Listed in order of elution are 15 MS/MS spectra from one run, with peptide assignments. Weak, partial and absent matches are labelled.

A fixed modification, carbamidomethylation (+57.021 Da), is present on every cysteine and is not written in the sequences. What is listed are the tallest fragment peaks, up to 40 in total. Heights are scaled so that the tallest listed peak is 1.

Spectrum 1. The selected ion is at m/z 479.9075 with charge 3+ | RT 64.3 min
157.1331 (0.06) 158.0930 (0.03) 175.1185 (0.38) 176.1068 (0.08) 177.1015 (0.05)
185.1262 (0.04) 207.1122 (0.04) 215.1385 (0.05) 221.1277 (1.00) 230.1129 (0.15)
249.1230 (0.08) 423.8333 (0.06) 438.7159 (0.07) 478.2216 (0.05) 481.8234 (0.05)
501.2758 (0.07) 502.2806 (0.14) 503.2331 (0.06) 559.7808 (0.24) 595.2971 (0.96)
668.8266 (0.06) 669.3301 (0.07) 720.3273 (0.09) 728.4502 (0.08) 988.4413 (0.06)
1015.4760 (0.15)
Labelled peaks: y1 (175.1185), y4 (478.2216), y7 (720.3273), y8^2+ (438.7159), y9^2+ (503.2331), y10^2+ (559.7808), y11^2+ (595.2971), y12^2+ (668.8266), b2 (249.1230), y1-17 (158.0930), y9-17 (988.4413), a2 (221.1277), int. AL-28 (157.1331), int. AL (185.1262), y12^2+ 13C (669.3301)
Possible sequences:
- TFALERGNATSDR, probability 99%
Mods: none; Theoretical neutral mass: 1436.7008 Da; Precursor mass error: -0.1 ppm; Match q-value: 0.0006; Measured neutral mass: 1436.701 Da; Order taken from the database: G7-A9, T10-D12

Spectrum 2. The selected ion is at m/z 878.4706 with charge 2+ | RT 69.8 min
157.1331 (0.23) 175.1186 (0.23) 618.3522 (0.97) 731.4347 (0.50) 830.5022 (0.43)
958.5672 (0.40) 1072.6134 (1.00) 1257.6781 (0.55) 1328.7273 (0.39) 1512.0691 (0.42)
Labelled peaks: y5 (618.3522), y6 (731.4347), y7 (830.5022), y9 (958.5672), y10 (1072.6134), y12 (1257.6781), y13 (1328.7273), a2 (157.1331)
Possible sequences:
- IAENAGQNGAVISERVK, probability 90%
Mods: none; Theoretical neutral mass: 1754.9275 Da; Precursor mass error: -0.5 ppm; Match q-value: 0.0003; Measured neutral mass: 1754.927 Da; Order taken from the database: I1-N4, G6-Q7, G9-A10, S13-K17

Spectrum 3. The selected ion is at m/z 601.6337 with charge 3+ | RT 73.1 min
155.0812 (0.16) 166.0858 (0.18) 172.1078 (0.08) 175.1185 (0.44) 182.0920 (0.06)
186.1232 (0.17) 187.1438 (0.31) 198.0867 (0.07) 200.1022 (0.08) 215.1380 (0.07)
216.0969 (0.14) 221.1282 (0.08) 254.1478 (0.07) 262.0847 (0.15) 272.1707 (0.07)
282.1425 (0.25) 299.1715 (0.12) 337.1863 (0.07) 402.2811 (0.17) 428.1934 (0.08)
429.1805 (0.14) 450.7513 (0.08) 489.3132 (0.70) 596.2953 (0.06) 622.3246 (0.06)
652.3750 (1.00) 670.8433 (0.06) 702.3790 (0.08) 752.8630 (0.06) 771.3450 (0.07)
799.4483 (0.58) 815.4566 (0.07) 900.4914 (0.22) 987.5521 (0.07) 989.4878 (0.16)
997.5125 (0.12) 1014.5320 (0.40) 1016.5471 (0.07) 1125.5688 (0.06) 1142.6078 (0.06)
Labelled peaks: y1 (175.1185), y3 (402.2811), y4 (489.3132), y5 (652.3750), y6 (799.4483), y7 (900.4914), y7^2+ (450.7513), y8 (1014.5320), y10^2+ (622.3246), y12^2+ (752.8630), b2 (200.1022), b3 (299.1715), y8-17 (997.5125), y9-17 (1125.5688), b2-18 (182.0920), b3-17 (282.1425), b4-18 (428.1934), b4-17 (429.1805), b7-18 (771.3450), a2 (172.1078), int. NT-18 (198.0867), int. NT (216.0969), int. M[Oxidation]N (262.0847)
Possible sequences:
- QAVM[Oxidation]NTQNTFYSVKR, probability 99%
Mods: oxidation on M4; Theoretical neutral mass: 1801.8781 Da; Precursor mass error: +0.6 ppm; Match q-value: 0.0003; Measured neutral mass: 1801.879 Da; Order taken from the database: Q1-A2, M4-N5, T6-Q7, V13-K14

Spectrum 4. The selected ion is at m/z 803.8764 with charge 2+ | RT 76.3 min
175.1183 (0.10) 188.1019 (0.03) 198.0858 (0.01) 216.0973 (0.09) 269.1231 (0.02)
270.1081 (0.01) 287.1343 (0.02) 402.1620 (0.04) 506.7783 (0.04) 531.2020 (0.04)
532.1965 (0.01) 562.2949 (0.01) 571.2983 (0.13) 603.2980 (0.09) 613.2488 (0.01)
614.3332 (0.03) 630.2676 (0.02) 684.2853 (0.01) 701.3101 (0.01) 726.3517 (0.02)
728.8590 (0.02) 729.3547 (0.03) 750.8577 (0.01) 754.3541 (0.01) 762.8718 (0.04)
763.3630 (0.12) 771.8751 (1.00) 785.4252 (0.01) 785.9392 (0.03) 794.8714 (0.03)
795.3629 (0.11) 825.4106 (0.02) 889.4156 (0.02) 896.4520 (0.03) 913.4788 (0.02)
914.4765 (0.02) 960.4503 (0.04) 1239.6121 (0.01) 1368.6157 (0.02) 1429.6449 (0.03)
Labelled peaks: y1 (175.1183), y10^2+ (603.2980), b2 (216.0973), b3 (287.1343), b4 (402.1620), b5 (531.2020), b6 (630.2676), b7 (701.3101), y5-64 (614.3332), y7-17 (889.4156), y8-64 (913.4788), y8-17 (960.4503), y10-64^2+ (571.2983), b2-18 (198.0858), b3-18 (269.1231), b3-17 (270.1081), b6-17 (613.2488), b7-17 (684.2853), a2 (188.1019), p-64^2+ (771.8751), p-18^2+ (794.8714), p-17^2+ (795.3629), y8-64 13C (914.4765)
Possible sequences:
- NTADEVAVEAM[Oxidation]RER, probability 99%
Mods: oxidation on M11; Theoretical neutral mass: 1605.7417 Da; Precursor mass error: -2.1 ppm; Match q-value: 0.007; Measured neutral mass: 1605.738 Da; Order taken from the database: N1-T2, V8-E13

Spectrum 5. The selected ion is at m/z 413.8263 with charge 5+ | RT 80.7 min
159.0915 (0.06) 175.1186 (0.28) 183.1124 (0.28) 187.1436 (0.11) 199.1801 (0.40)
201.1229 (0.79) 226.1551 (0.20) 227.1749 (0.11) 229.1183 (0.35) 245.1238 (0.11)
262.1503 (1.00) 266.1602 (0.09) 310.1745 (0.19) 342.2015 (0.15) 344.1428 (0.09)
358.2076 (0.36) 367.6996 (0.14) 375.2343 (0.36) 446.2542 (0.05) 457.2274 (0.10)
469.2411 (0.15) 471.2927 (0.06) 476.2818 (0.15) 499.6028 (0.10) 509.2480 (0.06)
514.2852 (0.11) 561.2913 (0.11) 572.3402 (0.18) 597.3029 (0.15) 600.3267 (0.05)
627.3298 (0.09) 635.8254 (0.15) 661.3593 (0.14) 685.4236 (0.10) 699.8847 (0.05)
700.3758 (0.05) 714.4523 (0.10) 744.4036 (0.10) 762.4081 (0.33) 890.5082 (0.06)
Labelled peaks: y1 (175.1186), y2 (262.1503), y3 (375.2343), y4 (476.2818), y6 (661.3593), y7 (762.4081), y8 (890.5082), y9^2+ (514.2852), y12^2+ (635.8254), b2 (227.1749), b3 (342.2015), y2-17 (245.1238), y3-17 (358.2076), y7-18 (744.4036), a2 (199.1801), int. LS-18 (183.1124), int. LS (201.1229), int. PK (226.1551), int. LD (229.1183), int. HK (266.1602), int. DLD (344.1428), int. LDLD (457.2274), int. PKAGD (469.2411)
Possible sequences:
- ILDLDPKAGDHKTANTLSR, probability 99%
Mods: none; Theoretical neutral mass: 2064.0964 Da; Precursor mass error: -0.6 ppm; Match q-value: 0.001; Measured neutral mass: 2064.095 Da; Order taken from the database: L4-K7, A8-D10, A14-N15

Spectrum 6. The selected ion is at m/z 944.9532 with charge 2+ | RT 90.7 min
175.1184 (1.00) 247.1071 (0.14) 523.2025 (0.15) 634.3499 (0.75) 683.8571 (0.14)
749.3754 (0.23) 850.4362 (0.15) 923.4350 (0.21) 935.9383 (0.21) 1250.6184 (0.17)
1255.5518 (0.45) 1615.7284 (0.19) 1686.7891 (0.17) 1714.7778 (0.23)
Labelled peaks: y1 (175.1184), y6 (634.3499), y7 (749.3754), y12^2+ (683.8571), b4 (523.2025), b10 (1255.5518), b14 (1615.7284), b15 (1714.7778), y11-17 (1250.6184), b2-18 (247.1071), a15 (1686.7891), p-18^2+ (935.9383)
Possible sequences:
- YTEEVSQFRDSTTAVR, probability 90%
Mods: none; Theoretical neutral mass: 1887.8963 Da; Precursor mass error: -2.3 ppm; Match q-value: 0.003; Measured neutral mass: 1887.892 Da; Order taken from the database: Y1-E4, V5-R9, S11-A14

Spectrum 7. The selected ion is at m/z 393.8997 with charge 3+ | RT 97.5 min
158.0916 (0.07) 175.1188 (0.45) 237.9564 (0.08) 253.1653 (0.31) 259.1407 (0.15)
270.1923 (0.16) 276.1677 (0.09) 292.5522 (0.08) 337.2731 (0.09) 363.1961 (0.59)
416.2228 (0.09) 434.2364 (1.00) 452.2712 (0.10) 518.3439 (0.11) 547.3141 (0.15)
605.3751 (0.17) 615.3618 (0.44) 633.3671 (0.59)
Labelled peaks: y1 (175.1188), y2 (276.1677), y3 (363.1961), y4 (434.2364), y5 (547.3141), b2 (270.1923), b5 (633.3671), y1-17 (158.0916), y2-17 (259.1407), y4-18 (416.2228), b2-17 (253.1653), b5-18 (615.3618), a5 (605.3751)
Possible sequences:
- LRLYSIASTR, probability 99%
Mods: none; Theoretical neutral mass: 1178.6772 Da; Precursor mass error: +0.1 ppm; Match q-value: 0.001; Measured neutral mass: 1178.677 Da; Order taken from the database: L1-R2, L3-S5

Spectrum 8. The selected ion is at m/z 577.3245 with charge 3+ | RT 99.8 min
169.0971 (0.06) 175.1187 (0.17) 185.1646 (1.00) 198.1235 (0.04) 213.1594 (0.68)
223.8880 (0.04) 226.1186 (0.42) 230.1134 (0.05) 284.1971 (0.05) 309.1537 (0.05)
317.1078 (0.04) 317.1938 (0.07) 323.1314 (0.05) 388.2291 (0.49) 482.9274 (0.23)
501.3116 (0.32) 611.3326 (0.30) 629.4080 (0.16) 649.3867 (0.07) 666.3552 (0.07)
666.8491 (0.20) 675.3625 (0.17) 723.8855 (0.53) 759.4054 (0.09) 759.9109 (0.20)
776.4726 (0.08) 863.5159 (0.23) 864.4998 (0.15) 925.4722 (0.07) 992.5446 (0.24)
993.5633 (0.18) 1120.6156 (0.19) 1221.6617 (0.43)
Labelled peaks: y1 (175.1187), y3 (317.1938), y4 (388.2291), y5 (501.3116), y6 (629.4080), y7 (776.4726), y8 (863.5159), y9 (992.5446), y10 (1120.6156), y11 (1221.6617), y11^2+ (611.3326), y12^2+ (675.3625), y13^2+ (723.8855), y13^3+ (482.9274), y14^2+ (759.4054), b2 (213.1594), b3 (284.1971), y12-18^2+ (666.3552), y12-17^2+ (666.8491), a2 (185.1646), int. AP (169.0971), int. PQ-28 (198.1235), int. PQ (226.1186), int. QT (230.1134)
Possible sequences:
- VIAPQTQESFKIAAAR, probability 99%
Mods: none; Theoretical neutral mass: 1728.9523 Da; Precursor mass error: -0.3 ppm; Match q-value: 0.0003; Measured neutral mass: 1728.952 Da; Order taken from the database: V1-I2

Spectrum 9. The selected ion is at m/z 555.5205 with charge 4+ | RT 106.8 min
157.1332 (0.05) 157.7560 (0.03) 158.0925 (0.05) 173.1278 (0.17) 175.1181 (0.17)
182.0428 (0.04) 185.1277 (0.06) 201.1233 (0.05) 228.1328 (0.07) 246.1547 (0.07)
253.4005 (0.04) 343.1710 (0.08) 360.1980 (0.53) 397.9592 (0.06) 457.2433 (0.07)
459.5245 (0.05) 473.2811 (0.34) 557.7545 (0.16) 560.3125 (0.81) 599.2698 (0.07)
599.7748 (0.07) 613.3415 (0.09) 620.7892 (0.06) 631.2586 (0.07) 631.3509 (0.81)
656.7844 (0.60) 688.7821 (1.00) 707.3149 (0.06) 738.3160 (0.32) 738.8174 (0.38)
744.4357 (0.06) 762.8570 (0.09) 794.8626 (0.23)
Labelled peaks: y1 (175.1181), y2 (246.1547), y3 (360.1980), y4 (473.2811), y5 (560.3125), y6 (631.3509), y7 (744.4357), b11^2+ (688.7821), b11^3+ (459.5245), b12^2+ (738.3160), b13^2+ (794.8626), y1-17 (158.0925), y3-17 (343.1710), y6-18 (613.3415), int. LA-28 (157.1332), int. SI-28 (173.1278), int. LA (185.1277), int. SI (201.1233), int. IN (228.1328), b12^2+ 13C (738.8174)
Possible sequences:
- DM[Oxidation]AERGHRYEDVLASINAR, probability 90%
Mods: oxidation on M2; Theoretical neutral mass: 2218.0549 Da; Precursor mass error: -0.9 ppm; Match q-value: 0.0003; Measured neutral mass: 2218.053 Da; Order taken from the database: D1-D11

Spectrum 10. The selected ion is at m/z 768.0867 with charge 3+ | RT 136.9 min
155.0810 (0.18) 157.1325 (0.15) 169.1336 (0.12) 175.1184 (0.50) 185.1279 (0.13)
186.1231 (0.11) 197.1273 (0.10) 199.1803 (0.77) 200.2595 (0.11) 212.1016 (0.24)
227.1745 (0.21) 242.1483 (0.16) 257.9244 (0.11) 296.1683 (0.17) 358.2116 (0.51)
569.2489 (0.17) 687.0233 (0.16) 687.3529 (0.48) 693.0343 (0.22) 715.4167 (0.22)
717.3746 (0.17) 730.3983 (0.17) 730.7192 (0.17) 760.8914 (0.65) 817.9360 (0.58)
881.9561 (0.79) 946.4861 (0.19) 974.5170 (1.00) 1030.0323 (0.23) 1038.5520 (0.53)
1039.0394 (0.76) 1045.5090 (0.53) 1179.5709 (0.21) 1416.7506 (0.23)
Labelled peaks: y1 (175.1184), y6 (715.4167), y6^2+ (358.2116), y12^2+ (717.3746), y13^2+ (760.8914), y15^2+ (881.9561), y17^2+ (974.5170), y18^2+ (1038.5520), b2 (227.1745), y18-17^2+ (1030.0323), a2 (199.1803), int. GK (186.1231), int. IQ (242.1483)
Possible sequences:
- IIQGKELSYNNLVDLEAARR, probability 45%
- ILQGKELSYNNLVDLEAARR, probability 45%
Measured neutral mass: 2301.238 Da

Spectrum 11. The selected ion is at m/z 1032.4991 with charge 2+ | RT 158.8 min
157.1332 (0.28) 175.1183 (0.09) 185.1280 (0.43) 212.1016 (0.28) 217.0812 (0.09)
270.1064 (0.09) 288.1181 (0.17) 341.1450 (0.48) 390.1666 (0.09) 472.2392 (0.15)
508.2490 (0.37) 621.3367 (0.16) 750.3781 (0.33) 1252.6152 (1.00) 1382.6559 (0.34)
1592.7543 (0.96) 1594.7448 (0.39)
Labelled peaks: y1 (175.1183), y4 (508.2490), y5 (621.3367), y6 (750.3781), y10 (1252.6152), y13 (1592.7543), b2 (185.1280), b5 (472.2392), a2 (157.1332), int. PN (212.1016), int. DT (217.0812), int. ADT-18 (270.1064), int. ADT (288.1181), int. PNE (341.1450), int. PEY (390.1666)
Possible sequences:
- AIADTPNEPEYIEIGFER, probability 90%
Mods: none; Theoretical neutral mass: 2062.9848 Da; Precursor mass error: -0.5 ppm; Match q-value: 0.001; Measured neutral mass: 2062.984 Da; Order taken from the database: A1-I2, A3-T5, P6-E8, P9-I12, G15-E17

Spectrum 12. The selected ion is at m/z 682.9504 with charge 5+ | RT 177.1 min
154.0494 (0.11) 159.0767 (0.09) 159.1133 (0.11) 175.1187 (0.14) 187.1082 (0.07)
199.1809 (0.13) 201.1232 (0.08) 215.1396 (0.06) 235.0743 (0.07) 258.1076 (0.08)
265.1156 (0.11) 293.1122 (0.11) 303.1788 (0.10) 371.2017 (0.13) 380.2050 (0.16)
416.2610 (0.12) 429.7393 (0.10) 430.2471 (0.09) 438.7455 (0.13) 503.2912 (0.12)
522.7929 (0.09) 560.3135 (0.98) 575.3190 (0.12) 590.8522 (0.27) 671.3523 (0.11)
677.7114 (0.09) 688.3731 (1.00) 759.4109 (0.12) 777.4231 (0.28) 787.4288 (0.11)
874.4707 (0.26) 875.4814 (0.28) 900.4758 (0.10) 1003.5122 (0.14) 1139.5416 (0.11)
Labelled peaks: y1 (175.1187), y2 (303.1788), y3 (416.2610), y4 (503.2912), y5 (560.3135), y6 (688.3731), y7 (787.4288), y8 (874.4707), y9 (1003.5122), b5 (575.3190), y6-17 (671.3523), b23-17^2+ (1139.5416), int. AS (159.0767), int. SV-28 (159.1133), int. SV (187.1082), int. LS (201.1232), y8 13C (875.4814)
Possible sequences:
- M[Oxidation]KSVLSTTVASADLAGRFPSGSDLESVQGSLQR, probability 90%
Mods: oxidation on M1; Theoretical neutral mass: 3409.7147 Da; Precursor mass error: +0.3 ppm; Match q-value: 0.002; Measured neutral mass: 3409.716 Da; Order taken from the database: M1-L5, S6-L24

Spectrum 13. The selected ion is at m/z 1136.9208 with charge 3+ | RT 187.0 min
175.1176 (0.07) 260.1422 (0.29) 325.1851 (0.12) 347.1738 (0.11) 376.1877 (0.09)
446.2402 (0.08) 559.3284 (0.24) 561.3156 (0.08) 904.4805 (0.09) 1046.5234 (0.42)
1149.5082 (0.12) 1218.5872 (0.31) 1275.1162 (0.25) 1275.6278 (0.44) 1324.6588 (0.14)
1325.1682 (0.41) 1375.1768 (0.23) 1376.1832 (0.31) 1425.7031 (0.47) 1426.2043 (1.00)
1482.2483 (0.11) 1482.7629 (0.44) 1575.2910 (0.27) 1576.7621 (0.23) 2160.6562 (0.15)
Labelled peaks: y1 (175.1176), y20^2+ (1046.5234), y25^2+ (1275.1162), y26^2+ (1324.6588), y27^2+ (1375.1768), y28^2+ (1425.7031), y29^2+ (1482.2483), y31^2+ (1575.2910), b2 (260.1422), b3 (347.1738), b4 (446.2402), b5 (559.3284), y25^2+ 13C (1275.6278), y26^2+ 13C (1325.1682), y28^2+ 13C (1426.2043)
Possible sequences:
- MKSVITTVVTAADAAGRFPSSSDLESVQGSIQR, probability 90%
Mods: none; Theoretical neutral mass: 3407.7355 Da; Precursor mass error: +1.5 ppm; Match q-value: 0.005; Measured neutral mass: 3407.741 Da; Order taken from the database: M1-K2, V9-D13, A14-Q32

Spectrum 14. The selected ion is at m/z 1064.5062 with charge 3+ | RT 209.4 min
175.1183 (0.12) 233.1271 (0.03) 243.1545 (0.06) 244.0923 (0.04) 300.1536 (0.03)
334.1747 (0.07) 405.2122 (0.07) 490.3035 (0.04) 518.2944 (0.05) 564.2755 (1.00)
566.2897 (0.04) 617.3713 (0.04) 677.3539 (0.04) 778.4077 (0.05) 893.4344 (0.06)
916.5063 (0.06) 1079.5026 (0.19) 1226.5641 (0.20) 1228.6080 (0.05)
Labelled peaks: y1 (175.1183), y4 (564.2755), y5 (677.3539), y6 (778.4077), y7 (893.4344), y9 (1079.5026), y10 (1226.5641), b3 (334.1747), b4 (405.2122), b5 (518.2944), b9 (916.5063), a5 (490.3035), int. NE (244.0923), int. DAI (300.1536)
Possible sequences:
- GLYALVDAIIDSQEYNEAFGEDTIPYER, probability 90%
Mods: none; Theoretical neutral mass: 3190.4983 Da; Precursor mass error: -0.5 ppm; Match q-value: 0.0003; Measured neutral mass: 3190.497 Da; Order taken from the database: G1-Y3, V6-I9, I10-A18, G20-E21, P25-E27

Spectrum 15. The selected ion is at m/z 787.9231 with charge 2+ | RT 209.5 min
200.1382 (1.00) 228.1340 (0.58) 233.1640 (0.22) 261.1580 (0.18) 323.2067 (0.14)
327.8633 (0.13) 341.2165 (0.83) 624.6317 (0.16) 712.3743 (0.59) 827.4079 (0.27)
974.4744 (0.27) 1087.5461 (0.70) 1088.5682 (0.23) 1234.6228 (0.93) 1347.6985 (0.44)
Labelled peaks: y5 (712.3743), y6 (827.4079), y7 (974.4744), y8 (1087.5461), y9 (1234.6228), y10 (1347.6985), b2 (228.1340), b3 (341.2165), b3-18 (323.2067), a2 (200.1382), int. LF-28 (233.1640), int. LF (261.1580)
Possible sequences:
- NLLFLFDQYVFR, probability 99%
Mods: none; Theoretical neutral mass: 1573.8293 Da; Precursor mass error: +1.5 ppm; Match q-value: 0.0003; Measured neutral mass: 1573.832 Da; Order taken from the database: N1-L2, Q8-R12

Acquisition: Protease used: trypsin. The instrument used was Q Exactive HF.